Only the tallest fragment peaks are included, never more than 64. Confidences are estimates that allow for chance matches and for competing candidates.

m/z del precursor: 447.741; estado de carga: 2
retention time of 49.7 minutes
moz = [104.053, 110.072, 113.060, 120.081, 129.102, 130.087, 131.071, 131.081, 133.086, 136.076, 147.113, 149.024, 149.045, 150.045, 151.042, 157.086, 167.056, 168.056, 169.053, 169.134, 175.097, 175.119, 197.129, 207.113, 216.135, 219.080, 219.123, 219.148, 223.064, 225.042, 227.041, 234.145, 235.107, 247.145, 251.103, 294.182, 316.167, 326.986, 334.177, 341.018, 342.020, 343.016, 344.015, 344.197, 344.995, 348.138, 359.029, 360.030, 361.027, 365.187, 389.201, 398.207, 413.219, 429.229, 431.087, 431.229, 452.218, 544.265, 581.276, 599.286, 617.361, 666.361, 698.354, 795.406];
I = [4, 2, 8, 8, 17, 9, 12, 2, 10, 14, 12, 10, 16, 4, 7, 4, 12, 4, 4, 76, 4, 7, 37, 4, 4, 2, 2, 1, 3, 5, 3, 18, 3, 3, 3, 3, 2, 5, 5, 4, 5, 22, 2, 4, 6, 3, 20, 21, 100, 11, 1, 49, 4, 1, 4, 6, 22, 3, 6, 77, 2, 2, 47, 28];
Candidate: VPVFSMSK
Confidence in the match: very strong
PTMs: none
Molecular formula: C41H67N9O11S
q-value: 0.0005
Precursor neutral mass: 893.467 Da
Order not shown by the fragments: none
Identified fragments: y1 = 147.113, y2 = 234.145, y3 = 365.187, y4 = 452.218, y5 = 599.286, y6 = 698.354, y7 = 795.406, y7^2 = 398.207, b2 = 197.129, y1-H2O = 129.102, y1-NH3 = 130.087, y2-H2O = 216.135, y5-H2O = 581.276, y7-H2O^2 = 389.201, a2 = 169.134, internal FS-CO = 207.113, internal SM = 219.080, internal VF-CO = 219.148, internal FS = 235.107, internal VF = 247.145, internal VFS-H2O = 316.167, internal VFS = 334.177, internal PVF = 344.197, internal PVFS = 431.229, M immonium = 104.053, F immonium = 120.081

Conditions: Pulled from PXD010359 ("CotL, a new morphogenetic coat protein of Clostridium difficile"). Taxon: Clostridioides difficile 630. Peptides were generated by digestion with trypsin. Which instrument and fragmentation? Q Exactive HF and HCD.